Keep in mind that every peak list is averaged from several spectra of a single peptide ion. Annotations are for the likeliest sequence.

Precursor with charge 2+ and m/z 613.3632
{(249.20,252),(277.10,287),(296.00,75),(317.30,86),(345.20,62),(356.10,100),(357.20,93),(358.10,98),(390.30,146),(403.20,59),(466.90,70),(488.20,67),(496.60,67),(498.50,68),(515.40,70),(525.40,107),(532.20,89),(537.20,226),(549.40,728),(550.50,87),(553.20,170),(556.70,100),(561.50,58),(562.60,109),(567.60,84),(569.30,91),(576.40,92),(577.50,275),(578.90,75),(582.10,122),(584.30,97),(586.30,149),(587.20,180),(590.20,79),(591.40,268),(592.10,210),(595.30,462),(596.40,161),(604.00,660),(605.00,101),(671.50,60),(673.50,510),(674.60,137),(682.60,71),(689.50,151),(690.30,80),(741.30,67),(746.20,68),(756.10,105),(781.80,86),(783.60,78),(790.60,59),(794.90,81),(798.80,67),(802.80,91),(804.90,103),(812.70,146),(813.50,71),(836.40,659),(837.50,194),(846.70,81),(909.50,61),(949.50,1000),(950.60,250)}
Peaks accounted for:
  949.50 y9
  604.00 parent-H2O^2
  836.40 y8
  673.50 y7
  277.10 b2
  249.20 a2
  950.60 y9+i
  837.50 y8+i
  553.20 b4
  390.30 b3
  674.60 y7+i
  317.30 y3
  909.50 b8
Best candidate: YLLYGSIVGIK
Estimated confidence: 98%
Next best: nothing close
Mods: none
Chemical formula: C60H96N12O15
Theoretical neutral mass: 1224.7118 Da
Cleavages seen: 4 of 10
Source protein: Peptidyl-prolyl cis-trans isomerase 9 (cyp9, O74942)
Taxon: Schizosaccharomyces pombe
Order taken from the database: Y1-L2, G5-V8, G9-K11

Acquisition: Organism: Schizosaccharomyces pombe. Dissociation method: CID. Fragment masses are of low resolution, good to about 0.5 m/z.